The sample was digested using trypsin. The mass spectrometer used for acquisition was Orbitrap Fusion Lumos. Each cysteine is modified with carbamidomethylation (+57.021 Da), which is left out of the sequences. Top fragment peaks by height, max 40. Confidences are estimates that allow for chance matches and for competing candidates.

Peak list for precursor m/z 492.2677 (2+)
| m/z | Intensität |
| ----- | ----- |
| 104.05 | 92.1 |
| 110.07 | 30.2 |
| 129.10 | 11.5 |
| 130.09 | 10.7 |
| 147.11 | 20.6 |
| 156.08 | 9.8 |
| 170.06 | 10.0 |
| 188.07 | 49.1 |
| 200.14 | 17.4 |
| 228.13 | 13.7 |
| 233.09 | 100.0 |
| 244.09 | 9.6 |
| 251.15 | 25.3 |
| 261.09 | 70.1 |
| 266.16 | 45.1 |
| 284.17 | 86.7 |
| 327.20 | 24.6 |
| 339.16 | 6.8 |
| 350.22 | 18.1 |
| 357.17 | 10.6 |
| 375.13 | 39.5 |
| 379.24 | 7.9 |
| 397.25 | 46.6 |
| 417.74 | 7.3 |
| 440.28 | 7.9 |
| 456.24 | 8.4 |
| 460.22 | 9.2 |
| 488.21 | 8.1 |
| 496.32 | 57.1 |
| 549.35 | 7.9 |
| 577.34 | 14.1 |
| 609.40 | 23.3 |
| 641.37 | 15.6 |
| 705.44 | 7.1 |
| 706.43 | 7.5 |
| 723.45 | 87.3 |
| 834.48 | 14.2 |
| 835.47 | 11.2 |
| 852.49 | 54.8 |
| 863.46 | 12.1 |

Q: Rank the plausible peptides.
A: MENIVLHK
Estimated confidence: 99%

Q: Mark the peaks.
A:
147.11 y1
284.17 y2
397.25 y3
496.32 y4
609.40 y5
723.45 y6
852.49 y7
261.09 b2
375.13 b3
488.21 b4
129.10 y1-18
130.09 y1-17
266.16 y2-18
379.24 y3-18
706.43 y6-17
834.48 y7-18
835.47 y7-17
417.74 y7-18^2
233.09 a2
460.22 a4
200.14 int(NI-28)
228.13 int(NI)
244.09 int(EN)
251.15 int(LH)
327.20 int(NIV)
339.16 int(ENI-18)
350.22 int(VLH)
357.17 int(ENI)
440.28 int(NIVL)
456.24 int(ENIV)
104.05 immonium M
110.07 immonium H

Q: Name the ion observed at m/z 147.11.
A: The ion at m/z 147.11 is y1, corresponding to the last residue (K), charge 1+.

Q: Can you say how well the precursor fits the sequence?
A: The computed m/z is 492.2708; the error is therefore -6.2 ppm.